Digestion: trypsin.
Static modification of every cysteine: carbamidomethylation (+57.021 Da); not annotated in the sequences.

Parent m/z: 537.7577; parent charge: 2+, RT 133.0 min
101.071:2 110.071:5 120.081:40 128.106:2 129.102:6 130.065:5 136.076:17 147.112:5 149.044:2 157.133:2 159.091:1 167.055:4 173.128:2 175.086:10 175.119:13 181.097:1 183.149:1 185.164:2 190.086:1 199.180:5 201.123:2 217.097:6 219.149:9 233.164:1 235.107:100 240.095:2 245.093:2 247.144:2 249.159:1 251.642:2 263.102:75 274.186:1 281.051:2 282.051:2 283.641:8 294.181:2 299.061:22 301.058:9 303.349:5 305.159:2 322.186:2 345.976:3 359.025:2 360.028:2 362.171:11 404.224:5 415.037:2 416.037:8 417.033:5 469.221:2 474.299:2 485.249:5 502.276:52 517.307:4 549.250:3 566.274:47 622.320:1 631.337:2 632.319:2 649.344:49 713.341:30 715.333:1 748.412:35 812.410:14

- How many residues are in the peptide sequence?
  Its length is 8 residues.

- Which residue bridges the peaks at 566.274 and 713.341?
  The interval measures 147.067 and matches phenylalanine (F), residue mass 147.068.

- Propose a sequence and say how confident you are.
  DFVFPM[Oxidation]FR - very high

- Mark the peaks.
  175.119 → y_1
322.186 → y_2
469.221 → y_3
566.274 → y_4
283.641 → y_4²⁺
713.341 → y_5
812.410 → y_6
263.102 → b_2
362.171 → b_3
305.159 → y_2-NH3
502.276 → y_4-CH4SO
549.250 → y_4-NH3
251.642 → y_4-CH4SO²⁺
649.344 → y_5-CH4SO
748.412 → y_6-CH4SO
245.093 → b_2-H2O
235.107 → a_2
219.149 → int. FV-CO
247.144 → int. FV
120.081 → imm F

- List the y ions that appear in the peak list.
  y1, y2, y3, y4, y5 and y6.

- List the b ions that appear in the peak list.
  b2 and b3.

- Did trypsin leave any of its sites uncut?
  The peptide contains none.

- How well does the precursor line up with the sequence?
  The calculated value is m/z 537.7575, and the resulting error is +0.4 ppm.